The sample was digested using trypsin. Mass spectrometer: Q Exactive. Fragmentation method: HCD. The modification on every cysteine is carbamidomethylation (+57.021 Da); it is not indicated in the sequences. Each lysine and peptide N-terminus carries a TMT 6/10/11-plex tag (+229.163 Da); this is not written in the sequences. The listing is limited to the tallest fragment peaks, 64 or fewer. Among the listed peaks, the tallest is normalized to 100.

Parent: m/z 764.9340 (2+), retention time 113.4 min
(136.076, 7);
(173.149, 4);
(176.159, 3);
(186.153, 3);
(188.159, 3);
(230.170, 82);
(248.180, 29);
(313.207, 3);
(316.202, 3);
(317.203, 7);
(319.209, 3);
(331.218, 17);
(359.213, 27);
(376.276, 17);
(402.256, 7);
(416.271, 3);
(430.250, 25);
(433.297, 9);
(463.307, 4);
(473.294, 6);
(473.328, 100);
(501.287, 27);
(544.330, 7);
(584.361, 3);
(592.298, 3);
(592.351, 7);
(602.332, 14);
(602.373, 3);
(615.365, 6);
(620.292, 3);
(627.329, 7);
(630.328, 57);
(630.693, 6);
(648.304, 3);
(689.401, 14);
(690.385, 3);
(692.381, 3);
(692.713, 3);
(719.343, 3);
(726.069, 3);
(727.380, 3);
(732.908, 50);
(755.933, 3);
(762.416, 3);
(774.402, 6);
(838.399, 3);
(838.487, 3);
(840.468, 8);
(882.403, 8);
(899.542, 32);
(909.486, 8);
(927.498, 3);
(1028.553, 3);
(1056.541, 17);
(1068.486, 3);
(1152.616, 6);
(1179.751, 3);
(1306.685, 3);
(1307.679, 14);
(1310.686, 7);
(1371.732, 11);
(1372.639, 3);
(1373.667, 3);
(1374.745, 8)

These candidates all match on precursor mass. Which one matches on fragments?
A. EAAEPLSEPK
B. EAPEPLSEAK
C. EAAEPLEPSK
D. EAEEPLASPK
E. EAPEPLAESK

Option A.

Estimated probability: 99%
Peak annotations: 230.170 = tag ion, 331.218 = a(1), 359.213 = b(1), 376.276 = y(1), 402.256 = a(2), 430.250 = b(2), 473.294 = a(3), 473.328 = y(2), 501.287 = b(3), 584.361 = y(3)-H2O, 602.332 = a(4), 602.373 = y(3), 630.328 = b(4), 689.401 = y(4), 727.380 = b(5), 755.933 = precursor-H2O++, 840.468 = b(6), 899.542 = y(6), 909.486 = b(7)-H2O, 927.498 = b(7), 1056.541 = b(8)